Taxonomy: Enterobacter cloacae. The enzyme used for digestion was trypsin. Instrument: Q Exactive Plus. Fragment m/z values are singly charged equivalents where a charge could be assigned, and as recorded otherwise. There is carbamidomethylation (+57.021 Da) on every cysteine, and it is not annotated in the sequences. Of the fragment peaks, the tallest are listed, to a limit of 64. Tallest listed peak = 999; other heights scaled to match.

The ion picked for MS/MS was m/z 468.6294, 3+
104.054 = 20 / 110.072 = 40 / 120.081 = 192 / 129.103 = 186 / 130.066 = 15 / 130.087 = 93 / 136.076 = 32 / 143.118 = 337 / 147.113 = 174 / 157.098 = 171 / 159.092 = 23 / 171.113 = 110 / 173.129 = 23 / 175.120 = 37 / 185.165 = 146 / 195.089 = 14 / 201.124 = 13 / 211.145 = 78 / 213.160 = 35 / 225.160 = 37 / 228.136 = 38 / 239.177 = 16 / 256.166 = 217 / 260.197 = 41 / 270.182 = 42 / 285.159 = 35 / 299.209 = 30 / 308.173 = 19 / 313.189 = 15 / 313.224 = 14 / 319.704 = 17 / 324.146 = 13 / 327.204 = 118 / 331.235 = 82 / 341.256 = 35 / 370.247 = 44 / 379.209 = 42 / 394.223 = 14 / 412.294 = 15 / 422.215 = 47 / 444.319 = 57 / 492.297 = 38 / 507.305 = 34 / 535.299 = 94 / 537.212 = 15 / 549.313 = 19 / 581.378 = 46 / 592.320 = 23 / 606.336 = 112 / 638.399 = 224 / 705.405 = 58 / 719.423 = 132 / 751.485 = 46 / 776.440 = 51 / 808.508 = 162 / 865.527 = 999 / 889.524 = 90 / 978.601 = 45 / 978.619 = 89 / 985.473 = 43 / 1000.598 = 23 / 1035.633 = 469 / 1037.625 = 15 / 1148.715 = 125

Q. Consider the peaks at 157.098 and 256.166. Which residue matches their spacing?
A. The two peaks differ by 99.068; this matches valine (V), residue mass 99.068.

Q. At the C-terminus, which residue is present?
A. K (lysine).

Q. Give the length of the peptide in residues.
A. 15 residues long.

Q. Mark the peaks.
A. 147.113 y1 +K; 260.197 y2 +I; 331.235 y3 +A; 444.319 y4 +I; 581.378 y5 +H; 638.399 y6 +G; 319.704 y6^2; 751.485 y7 +L; 808.508 y8 +G; 865.527 y9 +G; 1035.633 y11 +GI; 1148.715 y12 +I; 157.098 b2 +VG; 256.166 b3 +V; 130.087 y1-17; 313.224 y3-18; 129.103 a2; 143.118 internal IG-28; 171.113 internal IG; 185.165 internal VI-28; 195.089 internal GH; 213.160 internal VI; 228.136 internal GIG; 270.182 internal GVI; 285.159 internal GIGG; 308.173 internal LGH; 327.204 internal GVIG; 379.209 internal GHIA; 110.072 imm H

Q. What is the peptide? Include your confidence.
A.
1. VGVIGIGGLGHIAIK - near certain

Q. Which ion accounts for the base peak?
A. Peak m/z 865.527 -> y9: the last 9 residues (GGLGHIAIK), charge 1+.

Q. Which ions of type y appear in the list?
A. y1, y2, y3, y4, y5, y6, y7, y8, y9, y11 and y12.

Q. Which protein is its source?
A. alcohol dehydrogenase (NADP(+)) (yjgB, A0A156WXX0), residues 172 to 186; it is shared, with other genes numbering 10.